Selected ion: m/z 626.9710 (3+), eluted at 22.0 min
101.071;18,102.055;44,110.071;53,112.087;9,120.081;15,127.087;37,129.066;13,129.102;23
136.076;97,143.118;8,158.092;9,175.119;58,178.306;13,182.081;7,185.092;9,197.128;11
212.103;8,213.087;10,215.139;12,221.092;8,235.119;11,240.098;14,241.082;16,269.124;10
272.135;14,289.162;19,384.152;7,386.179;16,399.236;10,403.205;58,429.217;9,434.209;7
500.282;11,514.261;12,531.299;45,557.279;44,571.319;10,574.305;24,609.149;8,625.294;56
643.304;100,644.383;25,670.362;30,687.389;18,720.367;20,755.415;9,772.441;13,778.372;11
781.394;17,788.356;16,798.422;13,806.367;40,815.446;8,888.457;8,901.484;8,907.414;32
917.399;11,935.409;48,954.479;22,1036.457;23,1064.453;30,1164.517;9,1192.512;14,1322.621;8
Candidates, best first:
1. ELREDYEEQLK[+43.0058]NNR: highly likely
Elemental formula: C77H123N25O30 | Mass error: +2.3 ppm | Share of listed intensity explained: 65% | Backbone bonds with an ion: 10 of 13 | Protein match: Lamin (O3P69_013522, A0AAW0SAQ6) | Residues: 234-247 | Protein's organism: Scylla paramamosain | Neutral mass: 1877.891 Da
Peaks accounted for:
175.119: y_1
289.162: y_2
403.205: y_3
574.305: y_4
687.389: y_5
815.446: y_6
399.236: b_3
643.304: b_5
806.367: b_6
935.409: b_7
1064.453: b_8
1192.512: b_9
158.092: y_1-NH3
272.135: y_2-NH3
386.179: y_3-NH3
557.279: y_4-NH3
670.362: y_5-NH3
798.422: y_6-NH3
625.294: b_5-H2O
788.356: b_6-H2O
917.399: b_7-H2O
102.055: a_1
215.139: a_2
778.372: a_6
907.414: a_7
1036.457: a_8
1164.517: a_9
514.261: int. LRED
101.071: Q immonium
112.087: R-NH3 immonium
136.076: Y immonium

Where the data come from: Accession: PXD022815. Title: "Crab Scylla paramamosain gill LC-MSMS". The sample was obtained from Scylla paramamosain. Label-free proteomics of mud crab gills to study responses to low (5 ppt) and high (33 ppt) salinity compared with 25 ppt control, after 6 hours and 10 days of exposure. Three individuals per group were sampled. Protease for the digest: trypsin. MS2 spectra: HCD, acquired on Orbitrap Fusion Lumos.